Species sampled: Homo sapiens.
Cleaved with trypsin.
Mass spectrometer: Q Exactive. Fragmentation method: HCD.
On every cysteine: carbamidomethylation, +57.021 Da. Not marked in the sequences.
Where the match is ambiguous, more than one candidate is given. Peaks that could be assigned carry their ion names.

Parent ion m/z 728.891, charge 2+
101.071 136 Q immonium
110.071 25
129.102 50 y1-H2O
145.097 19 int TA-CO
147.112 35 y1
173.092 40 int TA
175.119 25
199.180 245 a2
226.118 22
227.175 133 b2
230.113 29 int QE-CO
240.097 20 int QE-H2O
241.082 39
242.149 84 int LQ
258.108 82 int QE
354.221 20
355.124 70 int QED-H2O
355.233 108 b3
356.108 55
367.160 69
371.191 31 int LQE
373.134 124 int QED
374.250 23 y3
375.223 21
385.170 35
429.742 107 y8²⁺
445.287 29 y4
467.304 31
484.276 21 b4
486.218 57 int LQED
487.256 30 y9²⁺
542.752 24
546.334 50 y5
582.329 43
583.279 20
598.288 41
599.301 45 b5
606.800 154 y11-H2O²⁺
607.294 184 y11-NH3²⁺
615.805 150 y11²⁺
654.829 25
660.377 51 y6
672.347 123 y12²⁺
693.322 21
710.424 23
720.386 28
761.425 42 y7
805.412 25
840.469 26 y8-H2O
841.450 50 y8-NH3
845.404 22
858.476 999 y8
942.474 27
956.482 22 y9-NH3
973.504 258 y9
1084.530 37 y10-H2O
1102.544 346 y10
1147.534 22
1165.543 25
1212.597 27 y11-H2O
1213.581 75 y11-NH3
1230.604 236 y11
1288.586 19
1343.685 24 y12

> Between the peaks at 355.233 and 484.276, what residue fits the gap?
The gap comes to 129.043. The residue that fits is glutamate (E), residue mass 129.043.

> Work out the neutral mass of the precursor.
In daltons, 1455.767, from (m/z − 1.00728) × 2.

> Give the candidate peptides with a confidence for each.
* ILQEDPTNTAARK (99%)

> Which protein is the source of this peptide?
ER membrane protein complex subunit 2 (EMC2, Q15006), residues 113 to 125.

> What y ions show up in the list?
y1, y3, y4, y5, y6, y7, y8, y9, y10, y11 and y12.

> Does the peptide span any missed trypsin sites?
1 missed, following R12.